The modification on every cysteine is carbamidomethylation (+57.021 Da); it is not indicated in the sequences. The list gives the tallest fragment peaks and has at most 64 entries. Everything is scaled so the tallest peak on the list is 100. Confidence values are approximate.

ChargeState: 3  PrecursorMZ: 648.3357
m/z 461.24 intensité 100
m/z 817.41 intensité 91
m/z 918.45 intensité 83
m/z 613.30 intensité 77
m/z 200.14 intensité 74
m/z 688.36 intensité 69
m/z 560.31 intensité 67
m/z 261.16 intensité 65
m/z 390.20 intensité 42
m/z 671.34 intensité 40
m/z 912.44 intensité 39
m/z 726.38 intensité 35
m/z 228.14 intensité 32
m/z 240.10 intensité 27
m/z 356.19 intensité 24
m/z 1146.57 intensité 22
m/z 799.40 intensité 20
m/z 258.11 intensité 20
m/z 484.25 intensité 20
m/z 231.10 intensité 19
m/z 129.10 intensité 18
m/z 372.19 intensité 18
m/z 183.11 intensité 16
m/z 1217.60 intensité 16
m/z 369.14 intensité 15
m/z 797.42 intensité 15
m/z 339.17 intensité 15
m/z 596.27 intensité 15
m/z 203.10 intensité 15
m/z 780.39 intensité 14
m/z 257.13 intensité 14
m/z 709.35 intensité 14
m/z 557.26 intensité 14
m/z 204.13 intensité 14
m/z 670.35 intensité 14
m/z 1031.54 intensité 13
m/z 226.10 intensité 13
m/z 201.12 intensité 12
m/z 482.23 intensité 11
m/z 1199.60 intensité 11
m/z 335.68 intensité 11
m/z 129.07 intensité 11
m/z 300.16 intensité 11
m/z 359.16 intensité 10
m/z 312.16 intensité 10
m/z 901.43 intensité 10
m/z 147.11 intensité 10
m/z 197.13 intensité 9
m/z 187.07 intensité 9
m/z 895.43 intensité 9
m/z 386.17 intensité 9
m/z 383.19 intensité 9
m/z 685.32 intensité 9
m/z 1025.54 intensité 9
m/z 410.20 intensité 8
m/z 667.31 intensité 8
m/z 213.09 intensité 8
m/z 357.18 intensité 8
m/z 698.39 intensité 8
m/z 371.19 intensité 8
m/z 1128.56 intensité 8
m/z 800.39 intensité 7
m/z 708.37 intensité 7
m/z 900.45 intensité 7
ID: NLQQEIADLTEQVAEGGK
Chance of being right: 99%
Could also be: -
Monoisotopic mass: 1941.9643 Da | Error: +10.8 ppm | Bonds covered: 16 of 17 | Order not fixed by the main ion series: N1-L2
Peak identities:
mz,ion
129.10,y_1-H2O
147.11,y_1
187.07,int(AD)
200.14,a_2
203.10,int(TE-CO)
204.13,y_2
213.09,int(TE-H2O)
228.14,b_2
231.10,int(TE)
240.10,int(QE-H2O)
257.13,int(QQ)
258.11,int(QE)
261.16,y_3
300.16,int(IAD)
335.68,y_7-H2O^2
339.17,b_3-NH3
356.19,b_3
359.16,int(TEQ)
371.19,int(QEI)
372.19,y_4-H2O
386.17,int(QQE)
390.20,y_4
461.24,y_5
484.25,b_4
560.31,y_6
596.27,b_5-NH3
613.30,b_5
670.35,y_7-H2O
671.34,y_7-NH3
688.36,y_7
698.39,a_6
708.37,b_6-H2O
709.35,b_6-NH3
726.38,b_6
780.39,b_7-NH3
797.42,b_7
799.40,y_8-H2O
817.41,y_8
900.45,y_9-H2O
901.43,y_9-NH3
912.44,b_8
918.45,y_9
1025.54,b_9
1031.54,y_10
1128.56,y_11-H2O
1146.57,y_11
1199.60,y_12-H2O
1217.60,y_12

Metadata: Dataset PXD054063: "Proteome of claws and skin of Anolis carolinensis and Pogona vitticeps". The study covers Anolis carolinensis and Pogona vitticeps. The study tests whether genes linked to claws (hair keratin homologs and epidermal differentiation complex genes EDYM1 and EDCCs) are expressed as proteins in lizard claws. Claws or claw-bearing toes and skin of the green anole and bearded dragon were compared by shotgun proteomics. Proteins were cut into peptides with trypsin. Setup: Orbitrap Exploris 480, HCD.